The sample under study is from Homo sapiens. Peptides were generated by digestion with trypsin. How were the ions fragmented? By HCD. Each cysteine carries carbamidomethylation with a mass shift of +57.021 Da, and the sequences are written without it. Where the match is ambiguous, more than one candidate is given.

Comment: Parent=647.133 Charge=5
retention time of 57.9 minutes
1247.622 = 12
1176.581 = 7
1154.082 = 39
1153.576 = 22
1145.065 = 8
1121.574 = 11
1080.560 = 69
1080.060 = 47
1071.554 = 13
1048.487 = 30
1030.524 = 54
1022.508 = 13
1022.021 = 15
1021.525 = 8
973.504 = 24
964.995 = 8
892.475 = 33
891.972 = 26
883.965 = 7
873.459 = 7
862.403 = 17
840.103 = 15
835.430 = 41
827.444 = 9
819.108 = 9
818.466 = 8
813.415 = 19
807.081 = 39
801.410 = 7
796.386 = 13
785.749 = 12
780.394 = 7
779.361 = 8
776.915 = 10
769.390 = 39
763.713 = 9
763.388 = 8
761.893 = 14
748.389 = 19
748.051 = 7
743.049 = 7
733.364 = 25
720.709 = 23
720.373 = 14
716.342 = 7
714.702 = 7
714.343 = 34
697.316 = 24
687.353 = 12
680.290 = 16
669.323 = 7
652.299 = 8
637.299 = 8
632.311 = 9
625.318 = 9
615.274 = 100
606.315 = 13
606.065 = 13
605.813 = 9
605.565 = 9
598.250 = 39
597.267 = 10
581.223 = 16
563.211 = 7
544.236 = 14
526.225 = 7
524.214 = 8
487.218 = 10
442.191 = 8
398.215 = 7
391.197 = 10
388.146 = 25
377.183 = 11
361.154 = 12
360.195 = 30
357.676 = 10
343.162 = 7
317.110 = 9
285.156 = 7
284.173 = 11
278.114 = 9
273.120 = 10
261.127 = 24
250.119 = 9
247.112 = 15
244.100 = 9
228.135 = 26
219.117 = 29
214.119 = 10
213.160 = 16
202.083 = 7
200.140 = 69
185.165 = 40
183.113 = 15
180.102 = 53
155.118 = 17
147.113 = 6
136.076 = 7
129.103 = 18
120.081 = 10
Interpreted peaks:
m/z 120.081: imm(F)
m/z 129.103: y1-H2O
m/z 136.076: imm(Y)
m/z 147.113: y1
m/z 185.165: internal VI-CO
m/z 200.140: a2
m/z 202.083: internal SN
m/z 213.160: internal VI
m/z 214.119: internal VN
m/z 219.117: internal M[+15.9949]V-CO
m/z 228.135: b2
m/z 247.112: internal M[+15.9949]V
m/z 250.119: internal NY-CO
m/z 261.127: internal IM[+15.9949]
m/z 273.120: internal SNA
m/z 278.114: internal NY
m/z 284.173: y2
m/z 285.156: internal NAV
m/z 317.110: internal DSN
m/z 343.162: b3
m/z 360.195: internal VIM[+15.9949]
m/z 361.154: internal M[+15.9949]VN
m/z 377.183: internal VNY
m/z 388.146: internal DSNA
m/z 391.197: internal NYI
m/z 398.215: y3
m/z 524.214: internal M[+15.9949]VNY
m/z 526.225: b5-H2O
m/z 544.236: b5
m/z 597.267: b6-H2O
m/z 598.250: b6-NH3
m/z 615.274: b6
m/z 632.311: y5
m/z 687.353: y16+++
m/z 697.316: b7-NH3
m/z 714.343: b7
m/z 716.342: y6-NH3
m/z 720.373: y17+++
m/z 720.709: y17+++ isotope
m/z 733.364: y6
m/z 761.893: y12++
m/z 769.390: y18+++
m/z 796.386: b8-NH3
m/z 807.081: y19+++
m/z 813.415: b8
m/z 835.430: y13++
m/z 840.103: y20+++
m/z 862.403: y7
m/z 891.972: y14++
m/z 892.475: y14++ isotope
m/z 964.995: y15-NH3++
m/z 973.504: y15++
m/z 1021.525: y16-H2O++
m/z 1022.021: y16-H2O++ isotope
m/z 1030.524: y16++
m/z 1048.487: y8
m/z 1071.554: y17-NH3++
m/z 1080.060: y17++
m/z 1080.560: y17++ isotope
m/z 1121.574: y18-CH4SO++
m/z 1145.065: y18-NH3++
m/z 1153.576: y18++
m/z 1154.082: y18++ isotope
m/z 1176.581: y9
m/z 1247.622: y10
Leading candidate: NLDSNAVVIM[+15.9949]VNYIFFKAKWETSFNHK
Probability correct: 0.99
Mods: oxidation on M10; Elemental formula: C150H223N37O41S; Monoisotopic mass: 3230.6223 Da; Share of listed intensity explained: 78%; Backbone bonds with an ion: 22 of 26; Protein's organism: Homo sapiens